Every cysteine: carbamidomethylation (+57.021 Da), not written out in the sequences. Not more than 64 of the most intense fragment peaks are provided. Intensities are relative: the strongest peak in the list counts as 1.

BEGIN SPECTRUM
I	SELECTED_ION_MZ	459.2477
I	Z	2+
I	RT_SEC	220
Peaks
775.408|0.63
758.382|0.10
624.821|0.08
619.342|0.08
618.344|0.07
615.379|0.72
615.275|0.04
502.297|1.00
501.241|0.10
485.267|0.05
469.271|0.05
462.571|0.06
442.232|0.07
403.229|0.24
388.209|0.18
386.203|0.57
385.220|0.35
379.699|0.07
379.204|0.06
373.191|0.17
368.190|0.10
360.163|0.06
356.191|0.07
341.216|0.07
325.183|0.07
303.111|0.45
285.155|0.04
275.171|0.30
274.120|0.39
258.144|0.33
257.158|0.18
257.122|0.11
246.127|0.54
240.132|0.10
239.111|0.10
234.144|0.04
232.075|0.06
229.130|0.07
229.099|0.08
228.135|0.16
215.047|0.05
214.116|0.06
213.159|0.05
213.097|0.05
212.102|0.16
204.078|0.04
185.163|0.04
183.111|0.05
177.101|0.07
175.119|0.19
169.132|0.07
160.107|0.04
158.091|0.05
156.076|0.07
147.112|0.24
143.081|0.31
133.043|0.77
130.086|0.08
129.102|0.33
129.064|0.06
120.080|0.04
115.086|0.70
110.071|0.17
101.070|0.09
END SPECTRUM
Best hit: AACLVQQK (confidence 0.99)
Mods: only the fixed ones
Elemental formula: C38H68N12O12S
Mass error: +0.9 ppm
Backbone bonds with an ion: 6 of 7
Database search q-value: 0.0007
Neutral mass: 916.481 Da
Order not fixed by the main ion series: none
Peak identities: 147.112 = y1+ | 275.171 = y2+ | 403.229 = y3+ | 502.297 = y4+ | 615.379 = y5+ | 775.408 = y6+ | 388.209 = y6++ | 143.081 = b2+ | 303.111 = b3+ | 129.102 = y1-H2O+ | 130.086 = y1-NH3+ | 257.158 = y2-H2O+ | 258.144 = y2-NH3+ | 385.220 = y3-H2O+ | 386.203 = y3-NH3+ | 485.267 = y4-NH3+ | 758.382 = y6-NH3+ | 379.699 = y6-NH3++ | 115.086 = a2+ | 185.163 = internal-LV-CO | 204.078 = internal-AC-CO | 213.159 = internal-LV | 228.135 = internal-VQ | 229.130 = internal-QQ-CO | 232.075 = internal-AC | 246.127 = internal-CL-CO | 257.122 = internal-QQ | 274.120 = internal-CL | 341.216 = internal-LVQ | 356.191 = internal-VQQ | 373.191 = internal-CLV | 101.070 = imm Q | 133.043 = imm C(cam)

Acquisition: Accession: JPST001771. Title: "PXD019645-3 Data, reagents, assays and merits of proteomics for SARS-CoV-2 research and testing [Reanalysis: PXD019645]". Sample details: material: cells. Protein cleavage by trypsin. Spectra from Orbitrap Fusion Lumos.